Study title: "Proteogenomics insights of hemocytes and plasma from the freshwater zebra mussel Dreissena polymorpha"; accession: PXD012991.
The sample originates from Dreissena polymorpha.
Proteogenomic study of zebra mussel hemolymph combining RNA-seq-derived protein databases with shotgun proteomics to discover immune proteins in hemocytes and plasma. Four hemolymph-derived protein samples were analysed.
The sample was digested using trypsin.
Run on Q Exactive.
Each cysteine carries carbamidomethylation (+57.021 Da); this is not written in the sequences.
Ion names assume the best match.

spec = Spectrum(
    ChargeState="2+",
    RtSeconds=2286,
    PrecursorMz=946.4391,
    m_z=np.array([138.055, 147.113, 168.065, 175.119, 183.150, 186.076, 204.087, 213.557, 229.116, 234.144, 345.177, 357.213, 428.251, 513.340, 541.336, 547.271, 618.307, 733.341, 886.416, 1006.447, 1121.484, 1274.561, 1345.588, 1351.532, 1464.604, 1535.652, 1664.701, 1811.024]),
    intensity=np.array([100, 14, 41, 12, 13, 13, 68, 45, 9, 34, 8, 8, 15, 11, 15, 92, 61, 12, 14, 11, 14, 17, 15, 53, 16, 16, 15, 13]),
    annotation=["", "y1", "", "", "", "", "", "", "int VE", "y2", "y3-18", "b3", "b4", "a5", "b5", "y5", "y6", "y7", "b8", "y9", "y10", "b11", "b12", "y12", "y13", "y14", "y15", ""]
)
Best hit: KVEAIDDDCLDAPSESK
Reliability: probable, 90%
PTMs: only the fixed ones | Formula: C77H126N20O33S | Precursor error: +6.3 ppm | Cleavages seen: 11 of 16 | From protein: Endonuclease/exonuclease/phosphatase domain-containing protein (DPMN_046475, A0A9D4D6V4) | Position in protein: 622-638 | Species: Dreissena polymorpha | Neutral mass: 1890.864 Da | Residues the ladder does not order: K1-V2, C9-L10, P13-E15